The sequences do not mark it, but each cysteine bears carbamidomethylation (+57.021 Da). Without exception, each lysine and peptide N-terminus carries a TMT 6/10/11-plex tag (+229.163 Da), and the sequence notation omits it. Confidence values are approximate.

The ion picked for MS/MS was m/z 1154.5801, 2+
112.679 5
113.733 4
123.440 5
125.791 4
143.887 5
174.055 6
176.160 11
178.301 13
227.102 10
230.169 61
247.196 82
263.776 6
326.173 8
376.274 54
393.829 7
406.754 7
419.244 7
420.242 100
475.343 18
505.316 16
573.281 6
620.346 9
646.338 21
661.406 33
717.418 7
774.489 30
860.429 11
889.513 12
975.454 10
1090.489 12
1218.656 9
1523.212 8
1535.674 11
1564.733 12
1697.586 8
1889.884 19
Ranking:
- W[Trp->Kynurenin]PEVDDDSIEDLGEVK | very likely, 90%
Elemental formula: C95[13C]8H160N20[15N]2O37
Monoisotopic mass: 2307.1524 Da
Bond coverage: 10 of 15
Measured neutral mass: 2307.146 Da
Assigned peaks: {"376.274": "y1", "475.343": "y2", "661.406": "y4", "774.489": "y5", "889.513": "y6", "1218.656": "y9", "420.242": "b1", "646.338": "b3", "860.429": "b5", "975.454": "b6", "1090.489": "b7", "227.102": "internal-PE", "230.169": "whole tag"}

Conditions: Organisms in this study: Homo sapiens and Mus musculus. Sample conditions: method: TMT isobaric labelling, high pH reversed-phase fractionation, nanoLC-MS/MS DDA; fraction: fraction 7. The digesting enzyme was trypsin. The spectra were recorded with HCD fragmentation.